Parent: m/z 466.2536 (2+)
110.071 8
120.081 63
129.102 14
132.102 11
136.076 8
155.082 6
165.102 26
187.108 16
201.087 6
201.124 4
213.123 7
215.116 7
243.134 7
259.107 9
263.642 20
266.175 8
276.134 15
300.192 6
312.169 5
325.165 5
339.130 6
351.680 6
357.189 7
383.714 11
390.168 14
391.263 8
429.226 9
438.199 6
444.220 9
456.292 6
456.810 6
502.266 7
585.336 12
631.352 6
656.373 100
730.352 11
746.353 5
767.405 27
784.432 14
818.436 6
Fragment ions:
y(1) +L: 132.102
y(3) +PA: 300.192
y(4) +R: 456.292
y(5) +E: 585.336
y(6) +A: 656.373
y(7) +Q: 784.432
b(2) +FQ: 276.134
y(7)-NH3: 767.405
y(7)-H2O++: 383.714
b(2)-NH3: 259.107
AE internal: 201.087
AER internal: 357.189
imm. F: 120.081
Proposed peptide: FQAERPAL
Probability: 0.99
Mods: none; Formula: C42H66N12O12; Monoisotopic mass: 930.4923 Da; Bond coverage: 6 of 7; Source protein: F-box/LRR-repeat protein 18 (FBXL18, Q96ME1); Location: 668-675; Protein's organism: Homo sapiens; Order taken from the database: P6-A7

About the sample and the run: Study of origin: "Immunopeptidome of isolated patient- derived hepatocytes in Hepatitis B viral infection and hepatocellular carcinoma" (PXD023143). The specimen is from Homo sapiens. Recorded for this sample: extract: HLA-I bound peptides (immunoprecipitation). Protease digestion: not performed. Setup: Orbitrap Fusion Lumos, HCD.